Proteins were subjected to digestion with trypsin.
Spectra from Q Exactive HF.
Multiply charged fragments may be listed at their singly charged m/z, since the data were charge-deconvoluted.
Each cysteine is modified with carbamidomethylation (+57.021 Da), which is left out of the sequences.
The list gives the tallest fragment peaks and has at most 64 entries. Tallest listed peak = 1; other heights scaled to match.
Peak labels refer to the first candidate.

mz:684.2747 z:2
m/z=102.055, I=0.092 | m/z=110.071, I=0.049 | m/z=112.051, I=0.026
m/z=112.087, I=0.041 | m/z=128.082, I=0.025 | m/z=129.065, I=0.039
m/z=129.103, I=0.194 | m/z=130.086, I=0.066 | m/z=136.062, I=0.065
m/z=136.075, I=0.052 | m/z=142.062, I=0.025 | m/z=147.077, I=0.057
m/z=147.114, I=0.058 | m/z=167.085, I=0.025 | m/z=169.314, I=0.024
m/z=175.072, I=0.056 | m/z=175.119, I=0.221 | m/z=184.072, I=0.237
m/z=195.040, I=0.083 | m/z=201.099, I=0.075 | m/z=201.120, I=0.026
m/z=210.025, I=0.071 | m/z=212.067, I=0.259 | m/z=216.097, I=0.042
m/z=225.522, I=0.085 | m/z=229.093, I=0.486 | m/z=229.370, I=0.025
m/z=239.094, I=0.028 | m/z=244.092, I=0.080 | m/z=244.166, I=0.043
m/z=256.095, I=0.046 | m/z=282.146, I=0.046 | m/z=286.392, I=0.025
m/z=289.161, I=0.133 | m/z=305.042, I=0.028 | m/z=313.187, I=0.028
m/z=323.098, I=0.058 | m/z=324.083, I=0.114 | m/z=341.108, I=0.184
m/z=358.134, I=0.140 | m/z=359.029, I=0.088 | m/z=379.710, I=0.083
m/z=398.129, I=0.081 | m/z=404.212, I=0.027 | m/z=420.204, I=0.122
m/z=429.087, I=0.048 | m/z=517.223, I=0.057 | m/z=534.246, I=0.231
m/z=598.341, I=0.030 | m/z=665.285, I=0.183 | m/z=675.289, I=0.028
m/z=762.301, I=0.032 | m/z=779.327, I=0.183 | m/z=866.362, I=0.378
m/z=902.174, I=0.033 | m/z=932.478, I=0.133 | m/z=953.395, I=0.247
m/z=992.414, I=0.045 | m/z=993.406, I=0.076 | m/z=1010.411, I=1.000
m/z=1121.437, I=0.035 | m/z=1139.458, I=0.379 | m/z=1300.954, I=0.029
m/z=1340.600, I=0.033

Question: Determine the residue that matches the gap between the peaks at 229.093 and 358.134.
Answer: Between the peaks lies a gap of 129.041, matching glutamate (E), for which the residue mass is 129.043.

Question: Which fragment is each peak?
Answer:
102.055: imm E
112.087: imm R-NH3
147.077: internal SS-CO
175.072: internal SS
175.119: y(1)
201.099: a(2)
212.067: b(2)-NH3
216.097: internal NE-CO
229.093: b(2)
244.092: internal NE
289.161: y(2)
341.108: b(3)-NH3
358.134: b(3)
398.129: b(4)-NH3
420.204: y(3)
517.223: y(4)-NH3
534.246: y(4)
665.285: y(5)
762.301: y(6)-NH3
779.327: y(6)
866.362: y(7)
953.395: y(8)
992.414: y(9)-H2O
1010.411: y(9)
1121.437: y(10)-H2O
1139.458: y(10)

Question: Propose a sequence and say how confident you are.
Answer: NNEGSSNMNMNR
Assignment confidence: 99%

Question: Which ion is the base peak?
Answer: The m/z 1010.411 peak is y(9), meaning the last 9 residues (GSSNMNMNR), charge 1+.